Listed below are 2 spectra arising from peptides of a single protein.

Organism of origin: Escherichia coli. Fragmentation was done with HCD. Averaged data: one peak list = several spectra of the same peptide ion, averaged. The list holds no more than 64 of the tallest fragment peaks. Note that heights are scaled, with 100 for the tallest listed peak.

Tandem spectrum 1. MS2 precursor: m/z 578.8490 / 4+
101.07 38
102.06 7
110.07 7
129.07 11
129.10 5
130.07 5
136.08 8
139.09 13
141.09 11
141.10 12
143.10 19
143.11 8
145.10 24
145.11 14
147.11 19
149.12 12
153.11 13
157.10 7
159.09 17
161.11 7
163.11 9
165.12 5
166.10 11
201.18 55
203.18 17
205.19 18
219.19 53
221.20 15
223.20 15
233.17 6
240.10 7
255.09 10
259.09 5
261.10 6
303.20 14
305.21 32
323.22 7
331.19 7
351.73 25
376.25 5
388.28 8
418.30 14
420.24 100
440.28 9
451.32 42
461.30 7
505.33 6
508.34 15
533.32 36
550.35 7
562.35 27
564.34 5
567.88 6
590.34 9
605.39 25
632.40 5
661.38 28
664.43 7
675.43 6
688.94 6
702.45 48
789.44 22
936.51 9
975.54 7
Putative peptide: (itraq8)-DIQQFIEK(itraq8)PPGK(itraq8) [0.99]
Peak annotations: b1 (420.24), y4 (702.45), y1 (451.32), immonium Q (101.07), b2 (533.32), whole tag (305.21), b3 (661.38), y4(2+) (351.73), y3 (605.39), b4 (789.44), y2 (508.34), y3(2+) (303.20), b5 (936.51), immonium E (102.06), y7(2+) (688.94), internal IEK(itraq8) (675.43), y5(2+) (567.88), a2 (505.33), y6(2+) (632.40)

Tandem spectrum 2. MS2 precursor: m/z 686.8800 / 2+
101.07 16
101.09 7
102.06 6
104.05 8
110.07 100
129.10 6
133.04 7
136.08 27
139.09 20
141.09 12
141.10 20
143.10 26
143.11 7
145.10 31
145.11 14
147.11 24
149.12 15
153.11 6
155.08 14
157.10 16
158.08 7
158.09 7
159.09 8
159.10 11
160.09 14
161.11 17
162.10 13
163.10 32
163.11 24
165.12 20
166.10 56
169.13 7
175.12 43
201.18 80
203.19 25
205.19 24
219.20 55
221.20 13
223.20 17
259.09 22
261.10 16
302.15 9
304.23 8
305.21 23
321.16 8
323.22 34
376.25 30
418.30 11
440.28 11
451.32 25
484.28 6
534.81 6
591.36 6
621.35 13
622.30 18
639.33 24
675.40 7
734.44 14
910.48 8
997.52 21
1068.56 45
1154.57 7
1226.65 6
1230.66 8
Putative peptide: (itraq8)-ASSAIPGFYR [0.99]
Peak annotations: y1 (175.12), b1 (376.25), immonium Y (136.08), y5 (639.33), whole tag (305.21), y9 (997.52), y5-17 (622.30), b5 (734.44), b4 (621.35), y2-17 (321.16), y8 (910.48), y1-17 (158.09)

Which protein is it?
Uncharacterized protein YjjU (yjjU, P39407).

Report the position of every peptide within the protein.
ASSAIPGFYR (162-171), DIQQFIEKPPGK (248-259).

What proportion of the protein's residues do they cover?
They account for 22 of the protein's 357 residues (6%).